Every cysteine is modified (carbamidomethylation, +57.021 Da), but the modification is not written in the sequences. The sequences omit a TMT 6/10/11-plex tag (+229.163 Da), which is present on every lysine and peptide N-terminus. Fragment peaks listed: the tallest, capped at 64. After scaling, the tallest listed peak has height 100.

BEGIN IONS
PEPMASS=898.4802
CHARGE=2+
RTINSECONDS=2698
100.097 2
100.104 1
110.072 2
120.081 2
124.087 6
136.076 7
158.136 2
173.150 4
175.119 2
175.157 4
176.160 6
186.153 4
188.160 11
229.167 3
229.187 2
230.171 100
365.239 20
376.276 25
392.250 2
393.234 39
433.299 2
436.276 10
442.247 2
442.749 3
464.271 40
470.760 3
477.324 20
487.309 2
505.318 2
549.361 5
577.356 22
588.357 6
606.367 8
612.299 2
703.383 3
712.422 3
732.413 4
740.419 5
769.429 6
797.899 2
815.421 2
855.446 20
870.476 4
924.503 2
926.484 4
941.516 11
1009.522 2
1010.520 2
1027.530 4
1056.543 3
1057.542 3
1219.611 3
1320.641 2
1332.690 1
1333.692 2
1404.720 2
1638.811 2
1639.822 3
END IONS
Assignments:
376.276	y1 +K
477.324	y2 +T
606.367	y3 +E
769.429	y4 +Y
870.476	y5 +T
941.516	y6 +A
1056.543	y7 +D
1219.611	y8 +Y
1332.690	y9 +L
393.234	b1 +Y
464.271	b2 +A
577.356	b3 +L
740.419	b4 +Y
855.446	b5 +D
926.484	b6 +A
1027.530	b7 +T
588.357	y3-H2O
1009.522	b7-H2O
365.239	a1
436.276	a2
549.361	a3
712.422	a4
136.076	immonium Y
230.171	cleaved tag
1010.520	b7-H2O+i
1057.542	y7+i
1333.692	y9+i
Likeliest peptide: YALYDATYETK (confidence 99%)
Modifications: only the fixed ones
Calculated monoisotopic mass: 1794.9446 Da
Precursor mass error: +0.7 ppm
Share of listed intensity explained: 81%
Backbone bonds with an ion: 10 of 10
Observed mass: 1794.946 Da
Stretches of unproven order: none

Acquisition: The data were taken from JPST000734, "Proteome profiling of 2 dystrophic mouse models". The sample derives from Mus musculus. Conditions of this sample: strain: C57BL/6 background; material: tibialis anterior muscle; health: mixed: healthy and Duchenne muscular dystrophy models; multiplexed genotypes: wild type, mdx, mdx52 (3 mice each); fraction: IEF fraction 42. Enzyme: trypsin. The fragmentation method was HCD, and the measurements were made on Q Exactive.